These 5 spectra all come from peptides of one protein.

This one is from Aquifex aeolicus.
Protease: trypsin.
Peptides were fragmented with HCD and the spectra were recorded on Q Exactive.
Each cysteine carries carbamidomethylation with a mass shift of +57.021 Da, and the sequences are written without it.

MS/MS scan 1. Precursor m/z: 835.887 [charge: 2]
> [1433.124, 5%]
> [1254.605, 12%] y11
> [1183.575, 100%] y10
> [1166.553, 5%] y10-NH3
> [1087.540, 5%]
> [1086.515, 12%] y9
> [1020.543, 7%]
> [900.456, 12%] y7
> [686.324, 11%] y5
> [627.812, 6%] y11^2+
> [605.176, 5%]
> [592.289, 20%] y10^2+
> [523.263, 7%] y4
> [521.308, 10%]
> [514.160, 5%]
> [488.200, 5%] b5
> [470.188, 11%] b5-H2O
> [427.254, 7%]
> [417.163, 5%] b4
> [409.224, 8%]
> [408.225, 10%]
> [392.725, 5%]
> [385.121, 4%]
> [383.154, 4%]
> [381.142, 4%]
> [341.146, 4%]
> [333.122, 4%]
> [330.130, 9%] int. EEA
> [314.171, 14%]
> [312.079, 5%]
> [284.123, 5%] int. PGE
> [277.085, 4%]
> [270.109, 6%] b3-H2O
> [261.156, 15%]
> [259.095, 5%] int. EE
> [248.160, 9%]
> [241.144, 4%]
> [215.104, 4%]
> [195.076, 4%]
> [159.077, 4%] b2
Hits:
1. GTEEAPGETIYYQGR: 99%

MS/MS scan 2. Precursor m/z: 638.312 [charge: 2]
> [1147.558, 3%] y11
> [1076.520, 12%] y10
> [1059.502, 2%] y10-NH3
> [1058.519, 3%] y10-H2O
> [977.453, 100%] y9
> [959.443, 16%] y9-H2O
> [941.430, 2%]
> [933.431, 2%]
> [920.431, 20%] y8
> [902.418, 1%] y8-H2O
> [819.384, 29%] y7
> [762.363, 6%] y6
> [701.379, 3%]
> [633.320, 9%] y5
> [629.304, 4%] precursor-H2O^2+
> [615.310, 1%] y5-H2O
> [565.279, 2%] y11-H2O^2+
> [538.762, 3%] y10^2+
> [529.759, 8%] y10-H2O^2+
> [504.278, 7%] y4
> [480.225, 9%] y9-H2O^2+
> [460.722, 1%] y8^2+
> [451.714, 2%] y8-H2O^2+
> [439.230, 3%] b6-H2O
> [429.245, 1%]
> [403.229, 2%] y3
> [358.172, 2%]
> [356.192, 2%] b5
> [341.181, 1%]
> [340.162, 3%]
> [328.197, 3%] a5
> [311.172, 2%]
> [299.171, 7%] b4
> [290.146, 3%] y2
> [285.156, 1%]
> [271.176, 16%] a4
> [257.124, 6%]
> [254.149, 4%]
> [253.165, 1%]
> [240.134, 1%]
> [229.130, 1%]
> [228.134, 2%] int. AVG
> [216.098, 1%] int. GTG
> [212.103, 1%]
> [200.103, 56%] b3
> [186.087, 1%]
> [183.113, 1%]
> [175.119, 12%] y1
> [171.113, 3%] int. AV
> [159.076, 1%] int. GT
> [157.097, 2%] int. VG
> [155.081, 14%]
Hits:
1. GAAVGTGEETLDR: 99%

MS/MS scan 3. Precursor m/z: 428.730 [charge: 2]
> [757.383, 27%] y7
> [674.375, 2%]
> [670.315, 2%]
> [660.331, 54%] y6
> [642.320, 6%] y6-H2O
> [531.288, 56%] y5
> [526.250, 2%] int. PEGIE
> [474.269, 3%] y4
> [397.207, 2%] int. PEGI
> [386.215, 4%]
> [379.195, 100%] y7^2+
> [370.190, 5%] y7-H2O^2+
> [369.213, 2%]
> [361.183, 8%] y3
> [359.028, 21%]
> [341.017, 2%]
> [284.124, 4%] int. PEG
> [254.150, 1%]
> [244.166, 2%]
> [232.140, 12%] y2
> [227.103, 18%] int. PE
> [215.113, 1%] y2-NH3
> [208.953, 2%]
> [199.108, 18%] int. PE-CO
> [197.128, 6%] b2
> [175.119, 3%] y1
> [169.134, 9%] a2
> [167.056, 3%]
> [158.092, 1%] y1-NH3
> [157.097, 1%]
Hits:
1. VPEGIEGR: 99%

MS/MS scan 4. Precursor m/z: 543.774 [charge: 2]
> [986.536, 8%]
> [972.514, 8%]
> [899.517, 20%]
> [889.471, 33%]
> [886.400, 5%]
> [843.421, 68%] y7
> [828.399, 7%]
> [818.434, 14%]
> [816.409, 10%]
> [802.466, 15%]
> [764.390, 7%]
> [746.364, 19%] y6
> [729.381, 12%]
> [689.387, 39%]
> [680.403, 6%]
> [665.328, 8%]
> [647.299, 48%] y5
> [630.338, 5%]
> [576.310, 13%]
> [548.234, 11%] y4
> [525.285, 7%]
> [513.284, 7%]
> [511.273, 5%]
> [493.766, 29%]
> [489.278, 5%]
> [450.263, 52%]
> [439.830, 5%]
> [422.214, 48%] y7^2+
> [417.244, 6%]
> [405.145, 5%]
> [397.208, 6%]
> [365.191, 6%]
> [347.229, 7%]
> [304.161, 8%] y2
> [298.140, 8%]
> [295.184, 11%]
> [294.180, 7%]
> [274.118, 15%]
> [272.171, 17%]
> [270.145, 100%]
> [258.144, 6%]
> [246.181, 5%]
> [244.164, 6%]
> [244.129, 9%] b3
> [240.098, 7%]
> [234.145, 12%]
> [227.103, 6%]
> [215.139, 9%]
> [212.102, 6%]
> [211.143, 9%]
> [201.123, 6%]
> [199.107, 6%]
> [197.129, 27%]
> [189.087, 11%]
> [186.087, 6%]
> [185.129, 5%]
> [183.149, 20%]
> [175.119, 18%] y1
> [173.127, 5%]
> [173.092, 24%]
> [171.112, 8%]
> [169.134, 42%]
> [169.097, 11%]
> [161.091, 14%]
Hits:
1. SGVPVVDEER: 99%

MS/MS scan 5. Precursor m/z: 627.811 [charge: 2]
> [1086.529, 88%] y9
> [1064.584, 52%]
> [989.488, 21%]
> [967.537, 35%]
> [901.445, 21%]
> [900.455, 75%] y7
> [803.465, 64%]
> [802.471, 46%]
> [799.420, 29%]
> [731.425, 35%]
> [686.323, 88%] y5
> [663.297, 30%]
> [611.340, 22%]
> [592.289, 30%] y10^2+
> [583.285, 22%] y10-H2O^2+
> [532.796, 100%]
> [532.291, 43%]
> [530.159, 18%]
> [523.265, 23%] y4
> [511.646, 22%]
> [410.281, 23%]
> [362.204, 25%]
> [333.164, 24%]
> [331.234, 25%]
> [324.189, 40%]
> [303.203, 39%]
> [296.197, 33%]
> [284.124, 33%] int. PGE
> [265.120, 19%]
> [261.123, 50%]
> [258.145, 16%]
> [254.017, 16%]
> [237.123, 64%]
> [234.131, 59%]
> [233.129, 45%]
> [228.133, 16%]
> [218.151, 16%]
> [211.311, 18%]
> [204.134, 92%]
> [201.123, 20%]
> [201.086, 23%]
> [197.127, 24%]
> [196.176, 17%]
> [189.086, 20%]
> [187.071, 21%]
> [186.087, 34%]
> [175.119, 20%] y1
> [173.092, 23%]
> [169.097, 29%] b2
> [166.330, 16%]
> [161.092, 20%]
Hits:
1. APGETIYYQGR: 99%

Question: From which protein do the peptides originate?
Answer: Inosine-5'-monophosphate dehydrogenase (guaB, O67820).

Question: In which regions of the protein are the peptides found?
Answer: SGVPVVDEER (122-131), GAAVGTGEETLDR (225-237), GTEEAPGETIYYQGR (370-384), APGETIYYQGR (374-384), VPEGIEGR (416-423).

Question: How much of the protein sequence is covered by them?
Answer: Out of 490 residues, 46; that is 9%.